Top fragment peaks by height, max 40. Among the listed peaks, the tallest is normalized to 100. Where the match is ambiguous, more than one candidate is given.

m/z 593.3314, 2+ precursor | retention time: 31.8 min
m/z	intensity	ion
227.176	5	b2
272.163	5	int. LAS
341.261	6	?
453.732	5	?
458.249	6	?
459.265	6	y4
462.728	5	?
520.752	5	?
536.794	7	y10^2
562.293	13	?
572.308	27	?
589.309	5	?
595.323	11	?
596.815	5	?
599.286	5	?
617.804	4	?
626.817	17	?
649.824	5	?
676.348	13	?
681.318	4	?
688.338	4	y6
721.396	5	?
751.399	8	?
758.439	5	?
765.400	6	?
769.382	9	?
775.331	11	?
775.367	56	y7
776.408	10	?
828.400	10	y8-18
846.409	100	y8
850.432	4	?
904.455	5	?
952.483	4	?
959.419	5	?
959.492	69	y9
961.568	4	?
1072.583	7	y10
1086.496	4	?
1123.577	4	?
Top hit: LLLASDNLGNR (prob. 0.99)
Mass error: -2.6 ppm; Cleavages seen: 6 of 10; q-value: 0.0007; Protein match: BetA-family choline dehydrogenase (CCNA_01710, A0A0H3C784); Location: 246-256; Observed mass: 1184.648 Da

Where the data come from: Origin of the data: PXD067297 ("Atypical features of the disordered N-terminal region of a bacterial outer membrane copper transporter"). Species of origin: Caulobacter vibrioides NA1000. Enzymatic digestion was performed using trypsin. The instrument was timsTOF Pro.